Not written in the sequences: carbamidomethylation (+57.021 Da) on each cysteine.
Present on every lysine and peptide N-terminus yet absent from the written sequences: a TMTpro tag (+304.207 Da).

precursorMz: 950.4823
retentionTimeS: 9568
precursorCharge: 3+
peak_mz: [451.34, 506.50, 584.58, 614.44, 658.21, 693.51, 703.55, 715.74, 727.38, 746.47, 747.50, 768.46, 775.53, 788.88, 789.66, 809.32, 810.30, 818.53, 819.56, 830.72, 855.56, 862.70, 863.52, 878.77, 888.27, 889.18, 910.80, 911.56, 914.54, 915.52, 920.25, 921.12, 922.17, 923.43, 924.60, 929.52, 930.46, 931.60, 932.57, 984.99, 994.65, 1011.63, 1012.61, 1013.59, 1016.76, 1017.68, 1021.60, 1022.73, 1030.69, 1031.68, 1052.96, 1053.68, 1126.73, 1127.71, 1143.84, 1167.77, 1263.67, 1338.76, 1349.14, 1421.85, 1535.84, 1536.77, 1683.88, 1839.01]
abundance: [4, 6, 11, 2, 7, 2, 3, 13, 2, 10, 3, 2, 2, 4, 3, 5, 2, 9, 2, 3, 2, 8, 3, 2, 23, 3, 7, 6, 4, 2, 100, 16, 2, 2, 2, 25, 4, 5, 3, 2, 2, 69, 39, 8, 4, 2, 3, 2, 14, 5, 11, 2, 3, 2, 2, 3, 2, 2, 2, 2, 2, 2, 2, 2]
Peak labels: 746.47 is y6, 914.54 is y8, 1011.63 is y9, 506.50 is y9^2, 1126.73 is y10, 1535.84 is y13, 768.46 is y13^2, 1016.76 is y17^2, 703.55 is b4, 818.53 is b5, 931.60 is b6, 1030.69 is b7, 1167.77 is b8, 584.58 is b8^2, 715.74 is b10^2, 788.88 is b11^2, 862.70 is b12^2, 1839.01 is b13, 920.25 is b13^2, 1052.96 is b16^2, 994.65 is y9-NH3, 747.50 is y6 isotope, 819.56 is b5 isotope, 915.52 is y8 isotope, 932.57 is b6 isotope, 1012.61 is y9 isotope, 1031.68 is b7 isotope, 1127.71 is y10 isotope, 1536.77 is y13 isotope
Top candidate: LGIDDLVHFDFM(ox)DPPAPETLMR
Confidence: 0.99
Modifications: oxidation on M12 | Molecular formula: C122[13C]7H198N28[15N]2O38S2 | Calculated mass: 2848.4100 Da | Precursor mass error: +5.3 ppm | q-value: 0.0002 | From protein: ATP-dependent RNA helicase DHX15 (DHX15, O43143) | Protein positions: 517-538 | Species: Homo sapiens

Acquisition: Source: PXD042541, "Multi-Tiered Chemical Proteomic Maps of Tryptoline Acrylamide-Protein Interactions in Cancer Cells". The sample derives from Homo sapiens. The study maps protein targets of stereochemically defined, alkyne-tagged tryptoline acrylamide electrophiles (stereoprobes) in human cancer cells. It combines protein-directed and cysteine-directed activity-based protein profiling of compound-treated cells. Each run appears to combine several compound treatments in one multiplexed sample. Conditions of this sample: strain: Ramos; material: cells. Proteins were subjected to digestion with trypsin. Which fragmentation method? CID. MS2 resolution: low (0.5 m/z tolerance).